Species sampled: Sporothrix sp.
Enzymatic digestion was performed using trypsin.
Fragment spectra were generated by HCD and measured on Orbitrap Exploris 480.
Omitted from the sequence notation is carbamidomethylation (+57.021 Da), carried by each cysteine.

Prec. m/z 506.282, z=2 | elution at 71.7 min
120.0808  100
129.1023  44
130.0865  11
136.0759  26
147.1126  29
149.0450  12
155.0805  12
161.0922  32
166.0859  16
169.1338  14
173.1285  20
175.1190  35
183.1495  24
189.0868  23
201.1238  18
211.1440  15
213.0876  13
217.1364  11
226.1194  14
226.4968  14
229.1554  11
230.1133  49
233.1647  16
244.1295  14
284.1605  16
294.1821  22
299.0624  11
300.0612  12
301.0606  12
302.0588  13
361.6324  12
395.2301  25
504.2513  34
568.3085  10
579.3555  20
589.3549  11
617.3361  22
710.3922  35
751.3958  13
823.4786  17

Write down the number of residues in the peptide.
It contains 9 residues.

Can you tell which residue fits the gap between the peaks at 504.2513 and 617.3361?
Gap of 113.0848 observed, consistent with residue mass 113.0841 for leucine or isoleucine (L/I).

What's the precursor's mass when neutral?
Multiplying (m/z − 1.00728) by 2 gives a neutral mass of 1010.549 Da.

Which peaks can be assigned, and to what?
120.0808 [imm(F)] | 129.1023 [y1-H2O] | 130.0865 [y1-NH3] | 147.1126 [y1] | 161.0922 [a2] | 173.1285 [internal SI-CO] | 189.0868 [b2] | 201.1238 [internal SI] | 284.1605 [b3-H2O] | 294.1821 [y2] | 395.2301 [y3] | 504.2513 [b5] | 579.3555 [y5] | 617.3361 [b6] | 710.3922 [y6] | 823.4786 [y7]

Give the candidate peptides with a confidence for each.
{"TSIMAITFK": "99%"}

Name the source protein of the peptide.
Proteasome subunit beta (PRE3, A0ABP0BX09, Sporothrix eucalyptigena), residues 30 to 38; the same sequence is also encoded elsewhere (other genes: 1).

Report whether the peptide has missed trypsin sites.
No site was missed.